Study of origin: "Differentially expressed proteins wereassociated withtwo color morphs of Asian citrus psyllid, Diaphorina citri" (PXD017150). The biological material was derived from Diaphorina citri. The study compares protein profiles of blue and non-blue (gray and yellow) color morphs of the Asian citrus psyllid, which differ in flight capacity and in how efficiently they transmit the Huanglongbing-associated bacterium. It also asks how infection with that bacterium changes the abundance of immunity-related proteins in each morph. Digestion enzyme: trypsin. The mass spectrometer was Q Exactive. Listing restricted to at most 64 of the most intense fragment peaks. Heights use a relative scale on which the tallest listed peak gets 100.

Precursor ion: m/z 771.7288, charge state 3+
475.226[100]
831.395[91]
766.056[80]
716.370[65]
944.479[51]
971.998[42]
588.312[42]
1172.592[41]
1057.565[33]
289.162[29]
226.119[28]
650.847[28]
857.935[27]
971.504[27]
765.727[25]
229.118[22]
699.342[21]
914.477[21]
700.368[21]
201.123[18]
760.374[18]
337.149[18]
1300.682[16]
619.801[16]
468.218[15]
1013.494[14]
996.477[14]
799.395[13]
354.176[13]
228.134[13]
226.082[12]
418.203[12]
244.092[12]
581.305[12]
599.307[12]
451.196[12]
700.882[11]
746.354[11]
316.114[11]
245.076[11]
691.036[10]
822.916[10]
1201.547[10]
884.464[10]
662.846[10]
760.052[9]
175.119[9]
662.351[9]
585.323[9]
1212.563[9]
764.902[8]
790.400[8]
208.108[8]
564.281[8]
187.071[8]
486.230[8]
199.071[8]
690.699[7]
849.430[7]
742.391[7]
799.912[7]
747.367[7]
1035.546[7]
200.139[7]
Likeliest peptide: ENKNLADEVKDLLDQIGEGGR 99%
PTMs: none | Chemical formula: C96H161N29O37 | Theoretical neutral mass: 2312.1608 Da | Share of listed intensity explained: 78% | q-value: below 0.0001 | Source protein: Myosin heavy chain, muscle-like (LOC103512418, A0A3Q0IZQ4) | Organism: Diaphorina citri | Order taken from the database: E1-N2, A6-D7, E8-V9
Peak labels: 175.119: y1, 187.071: int. AD, 200.139: int. NL-CO, 201.123: int. EV-CO, 226.082: b2-H2O, 228.134: int. NL, 229.118: int. EV, 244.092: b2, 245.076: int. DE, 289.162: y3, 316.114: int. ADE, 354.176: b3-H2O, 418.203: y4, 468.218: b4-H2O, 475.226: y5, 486.230: b4, 581.305: b5-H2O, 588.312: y6, 619.801: b11-H2O++, 650.847: y12++, 690.699: y19+++, 691.036: y19+++ 13C, 699.342: y7-NH3, 716.370: y7, 764.902: y14++, 765.727: precursor-H2O+++, 766.056: precursor-NH3+++, 790.400: b14-H2O++, 831.395: y8, 849.430: y16-NH3++, 857.935: y16++, 914.477: y17++, 944.479: y9, 971.504: y18++, 971.998: y18++ 13C, 1013.494: b9, 1035.546: y19++, 1057.565: y10, 1172.592: y11, 1300.682: y12